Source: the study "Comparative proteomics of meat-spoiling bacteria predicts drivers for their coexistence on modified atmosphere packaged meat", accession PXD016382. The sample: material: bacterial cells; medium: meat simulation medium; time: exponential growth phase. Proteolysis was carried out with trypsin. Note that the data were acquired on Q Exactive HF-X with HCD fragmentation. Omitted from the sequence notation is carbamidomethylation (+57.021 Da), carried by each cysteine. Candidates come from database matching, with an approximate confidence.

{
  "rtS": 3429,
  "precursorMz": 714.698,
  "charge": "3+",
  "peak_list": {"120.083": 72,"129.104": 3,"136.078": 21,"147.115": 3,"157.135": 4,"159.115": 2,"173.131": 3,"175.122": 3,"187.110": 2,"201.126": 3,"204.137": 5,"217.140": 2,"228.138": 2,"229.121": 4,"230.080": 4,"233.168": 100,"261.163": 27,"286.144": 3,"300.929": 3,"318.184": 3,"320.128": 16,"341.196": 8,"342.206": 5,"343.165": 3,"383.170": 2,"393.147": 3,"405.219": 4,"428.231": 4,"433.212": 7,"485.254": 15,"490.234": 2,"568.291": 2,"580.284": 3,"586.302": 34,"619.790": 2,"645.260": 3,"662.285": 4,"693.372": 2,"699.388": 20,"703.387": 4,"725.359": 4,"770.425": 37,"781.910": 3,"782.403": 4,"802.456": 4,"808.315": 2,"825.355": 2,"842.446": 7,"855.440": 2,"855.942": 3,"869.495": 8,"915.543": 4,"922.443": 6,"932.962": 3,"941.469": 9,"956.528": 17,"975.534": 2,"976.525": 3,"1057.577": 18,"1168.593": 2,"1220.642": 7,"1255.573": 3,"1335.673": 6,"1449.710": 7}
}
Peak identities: 147.115 -> y(1) +K, 204.137 -> y(2) +G, 341.196 -> y(3) +H, 428.231 -> y(4) +S, 485.254 -> y(5) +G, 586.302 -> y(6) +T, 699.388 -> y(7) +I, 770.425 -> y(8) +A, 869.495 -> y(9) +V, 956.528 -> y(10) +S, 1057.577 -> y(11) +T, 1220.642 -> y(12) +Y, 1335.673 -> y(13) +D, 1449.710 -> y(14) +N, 725.359 -> y(14)++, 781.910 -> y(15)++ +L, 855.440 -> y(16)++ +F, 941.469 -> y(18)++ +GD, 261.163 -> b(2) +FI, 318.184 -> b(3) +G, 433.212 -> b(4) +D, 580.284 -> b(5) +F, 693.372 -> b(6) +L, 922.443 -> b(8) +ND, 129.104 -> y(1)-H2O, 187.110 -> y(2)-NH3, 568.291 -> y(6)-H2O, 1255.573 -> b(11)-H2O, 233.168 -> a(2), 405.219 -> a(4), 228.138 -> LN internal, 230.080 -> ND internal, 286.144 -> IGD internal, 320.128 -> GDF internal, 343.165 -> LND internal, 383.170 -> TGSH internal, 393.147 -> NDY internal, 490.234 -> DFLN internal, 120.083 -> imm. F, 136.078 -> imm. Y, 855.942 -> y(16)++ 13C
Proposed peptide: FIGDFLNDYTSVAITGSHGK
Conf.: confident, 99%
Mods: none
Calculated monoisotopic mass: 2141.0429 Da
Explained intensity: 87%
Source protein: UDP-N-acetylmuramate--L-alanine ligase (murC, A0AAW9K8G0)
Position in protein: 96-115
Protein's organism: Carnobacterium maltaromaticum
Order taken from the database: F1-I2